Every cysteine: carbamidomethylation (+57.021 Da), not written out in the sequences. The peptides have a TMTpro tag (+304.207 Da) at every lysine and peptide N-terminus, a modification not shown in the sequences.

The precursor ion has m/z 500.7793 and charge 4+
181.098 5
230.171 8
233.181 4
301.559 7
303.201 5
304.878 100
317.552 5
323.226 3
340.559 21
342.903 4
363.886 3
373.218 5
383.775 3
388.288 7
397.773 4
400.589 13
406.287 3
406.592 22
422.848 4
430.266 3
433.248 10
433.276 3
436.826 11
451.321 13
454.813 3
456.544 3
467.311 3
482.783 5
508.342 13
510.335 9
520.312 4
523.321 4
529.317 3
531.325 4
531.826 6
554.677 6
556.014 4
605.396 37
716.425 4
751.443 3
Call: GKRS[+79.9663]PT[+79.9663]PGK (0.99)
Modifications: phosphorylation on S4 and phosphorylation on T6
Theoretical neutral mass: 1999.0839 Da
Bond coverage: 6 of 8
Taxon: Mus musculus
Observed mass: 1999.088 Da
Marked peaks: 451.321 = y1, 508.342 = y2, 605.396 = y3, 303.201 = y3^2+, 397.773 = b2^2+, 317.552 = b3^3+, 373.218 = b4^3+, 467.311 = b3-NH3^2+, 510.335 = b4-H3PO4^2+

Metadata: The sample originates from Mus musculus. Sample conditions: material: brain. Cleaved with trypsin. Tandem mass spectra were obtained on Q Exactive HF by means of HCD fragmentation.